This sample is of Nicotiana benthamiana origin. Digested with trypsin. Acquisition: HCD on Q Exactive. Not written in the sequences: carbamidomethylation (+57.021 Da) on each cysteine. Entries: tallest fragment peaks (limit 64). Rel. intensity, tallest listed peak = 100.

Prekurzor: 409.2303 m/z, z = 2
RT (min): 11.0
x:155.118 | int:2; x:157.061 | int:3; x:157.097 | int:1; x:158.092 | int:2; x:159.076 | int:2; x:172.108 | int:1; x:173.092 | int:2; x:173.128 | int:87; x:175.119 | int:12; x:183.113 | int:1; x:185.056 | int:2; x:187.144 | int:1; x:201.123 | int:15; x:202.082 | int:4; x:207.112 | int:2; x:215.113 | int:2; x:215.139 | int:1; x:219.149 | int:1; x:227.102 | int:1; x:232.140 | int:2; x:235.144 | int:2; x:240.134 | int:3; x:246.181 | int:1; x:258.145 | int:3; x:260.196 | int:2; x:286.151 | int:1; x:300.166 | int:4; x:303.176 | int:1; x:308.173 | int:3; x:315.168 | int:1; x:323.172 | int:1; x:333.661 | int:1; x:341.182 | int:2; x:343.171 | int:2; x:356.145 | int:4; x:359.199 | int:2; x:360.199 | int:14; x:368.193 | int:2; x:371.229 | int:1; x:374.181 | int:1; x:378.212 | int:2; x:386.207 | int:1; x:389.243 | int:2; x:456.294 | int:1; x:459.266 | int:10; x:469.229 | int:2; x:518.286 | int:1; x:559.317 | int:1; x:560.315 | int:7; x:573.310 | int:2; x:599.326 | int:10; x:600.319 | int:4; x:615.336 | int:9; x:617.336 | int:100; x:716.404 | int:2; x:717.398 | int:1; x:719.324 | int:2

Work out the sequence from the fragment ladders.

The 2+ precursor ion, m/z 409.2303, has neutral mass 816.446 Da.

With water plus a proton (19.018) as the starting point, the y ladder from the C-terminus reads:
y1 175.119: +156.101 = R
y2 232.140: +57.021 = G
y3 303.176: +71.036 = A
y4 360.199: +57.023 = G
y5 459.266: +99.067 = V
y6 560.315: +101.049 = T
y7 617.336: +57.021 = G
y8 716.404: +99.068 = V
End of the y ladder to MH+: 101.05 = T

b series from the N-terminal end, starting value H+ (1.007):
b2 201.123: +200.116 = a gap that fits L/I + S, or T + V (order open)
b3 258.145: +57.022 = G

Matched to TVGTVGAGR, 816.445 Da calc.

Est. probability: 0.99
Ions assigned:
ion	m/z
y1+	175.119
y2+	232.140
y3+	303.176
y4+	360.199
y5+	459.266
y6+	560.315
y7+	617.336
y8+	716.404
b2+	201.123
b3+	258.145
y1-NH3+	158.092
y2-NH3+	215.113
y3-NH3+	286.151
y4-NH3+	343.171
y7-H2O+	599.326
y7-H2O++	300.166
b2-H2O+	183.113
b3-H2O+	240.134
b4-H2O+	341.182
a2+	173.128
VG internal	157.097
GT internal	159.076
GTVG internal	315.168